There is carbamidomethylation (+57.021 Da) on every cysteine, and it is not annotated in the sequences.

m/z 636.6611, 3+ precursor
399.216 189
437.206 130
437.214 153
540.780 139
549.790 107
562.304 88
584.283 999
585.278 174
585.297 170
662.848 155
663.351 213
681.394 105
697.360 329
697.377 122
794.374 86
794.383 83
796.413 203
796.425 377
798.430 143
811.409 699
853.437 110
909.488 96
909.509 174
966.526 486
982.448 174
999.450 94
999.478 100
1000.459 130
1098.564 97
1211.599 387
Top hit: KPVEINDLGMNLFFDR (0.99)
Theoretical neutral mass: 1906.9611 Da; Precursor error: +0.2 ppm; Matched intensity: 70%; Backbone bonds with an ion: 8 of 15; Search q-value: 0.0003; Residues whose order the peaks leave open: K1-N6, F14-R16
Fragment ions: 437.21 y3, 540.78 b10-NH3^2+, 584.28 y4, 662.85 b12^2+, 663.35 b12^2+ 13C, 681.39 b6, 697.36 y5, 794.38 y6-NH3, 796.43 b7, 811.41 y6, 909.51 b8, 966.53 b9, 982.45 y8-NH3, 999.48 y8, 1211.60 b11

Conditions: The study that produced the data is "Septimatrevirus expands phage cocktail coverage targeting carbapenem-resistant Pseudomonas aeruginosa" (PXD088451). Protease used: trypsin. Instrument of acquisition: timsTOF HT.